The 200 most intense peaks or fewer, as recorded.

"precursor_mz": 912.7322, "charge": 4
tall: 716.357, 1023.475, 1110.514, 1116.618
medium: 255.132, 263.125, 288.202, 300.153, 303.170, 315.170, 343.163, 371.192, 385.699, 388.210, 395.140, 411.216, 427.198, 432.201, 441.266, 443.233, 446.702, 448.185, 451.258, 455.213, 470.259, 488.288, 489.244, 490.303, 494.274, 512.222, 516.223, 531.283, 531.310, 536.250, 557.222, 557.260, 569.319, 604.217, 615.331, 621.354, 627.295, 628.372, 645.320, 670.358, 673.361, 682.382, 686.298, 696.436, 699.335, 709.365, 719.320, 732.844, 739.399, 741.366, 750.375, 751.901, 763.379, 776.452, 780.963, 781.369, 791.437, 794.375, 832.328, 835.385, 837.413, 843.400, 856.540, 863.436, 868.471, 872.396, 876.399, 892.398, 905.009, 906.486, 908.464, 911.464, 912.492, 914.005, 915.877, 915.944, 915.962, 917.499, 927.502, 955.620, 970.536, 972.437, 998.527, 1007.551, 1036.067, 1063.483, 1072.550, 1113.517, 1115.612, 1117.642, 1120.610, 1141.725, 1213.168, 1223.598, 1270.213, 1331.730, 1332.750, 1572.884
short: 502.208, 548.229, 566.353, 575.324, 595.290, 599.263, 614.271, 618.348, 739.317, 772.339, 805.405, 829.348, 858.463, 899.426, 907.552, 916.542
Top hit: DALAVVGDIIHQVKPDEIVGVAGQLSDAESMMVLK
Assignment confidence: strong, 90%
Elemental formula: C159H267N41O52S2; Error: +1.3 ppm; Explained intensity: 24%; Measured neutral mass: 3646.900 Da
Peak identities:
300.153 b3
371.192 b4
455.213 PDEI internal
470.259 b5
490.303 y4
569.319 b6
621.354 y5
741.366 b8
781.369 y15-NH3²⁺
837.413 y7
908.464 y8
915.962 y18-NH3²⁺
998.527 b19-NH3²⁺
1023.475 y9
1110.514 y10
1120.610 b22²⁺
1213.168 b24²⁺
1223.598 y11
1331.730 b13

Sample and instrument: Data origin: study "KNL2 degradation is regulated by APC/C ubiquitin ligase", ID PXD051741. The sample comes from Arabidopsis thaliana. Protein cleavage by trypsin. For these measurements the instrument was maXis.